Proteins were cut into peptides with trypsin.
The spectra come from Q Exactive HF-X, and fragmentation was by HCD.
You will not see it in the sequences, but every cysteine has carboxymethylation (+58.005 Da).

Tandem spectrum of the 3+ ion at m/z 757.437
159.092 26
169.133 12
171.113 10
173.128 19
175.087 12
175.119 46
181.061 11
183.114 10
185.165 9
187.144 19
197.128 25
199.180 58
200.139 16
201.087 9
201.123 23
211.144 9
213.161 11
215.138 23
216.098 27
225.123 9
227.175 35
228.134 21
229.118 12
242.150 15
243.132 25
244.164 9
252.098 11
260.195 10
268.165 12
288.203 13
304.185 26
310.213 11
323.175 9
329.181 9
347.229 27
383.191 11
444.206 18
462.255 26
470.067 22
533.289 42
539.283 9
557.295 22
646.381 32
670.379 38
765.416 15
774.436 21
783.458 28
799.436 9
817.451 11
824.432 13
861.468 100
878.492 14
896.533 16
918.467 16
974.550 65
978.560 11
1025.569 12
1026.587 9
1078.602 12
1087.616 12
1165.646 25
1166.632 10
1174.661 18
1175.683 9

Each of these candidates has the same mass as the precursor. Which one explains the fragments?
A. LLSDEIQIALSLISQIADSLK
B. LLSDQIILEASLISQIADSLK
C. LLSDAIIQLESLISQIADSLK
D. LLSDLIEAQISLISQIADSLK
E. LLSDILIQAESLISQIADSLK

Which one? B, LLSDQIILEASLISQIADSLK.

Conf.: 99%
Peaks accounted for:
int LS-CO 173.128
int LS-H2O 183.114
a2+ 199.180
int EA 201.087
int LS 201.123
int LE-CO 215.138
int SQ 216.098
int LE-H2O 225.123
b2+ 227.175
int QI 242.150
int LE 243.132
y2+ 260.195
int ISQ 329.181
y3+ 347.229
int LSDQ 444.206
y4+ 462.255
y5+ 533.289
b5-H2O+ 539.283
b5+ 557.295
y6+ 646.381
b6+ 670.379
y7+ 774.436
b7+ 783.458
y8+ 861.468
b8+ 896.533
y9+ 974.550
b9+ 1025.569
b10-H2O+ 1078.602
y10+ 1087.616
b11-H2O+ 1165.646
b11-NH3+ 1166.632
y11+ 1174.661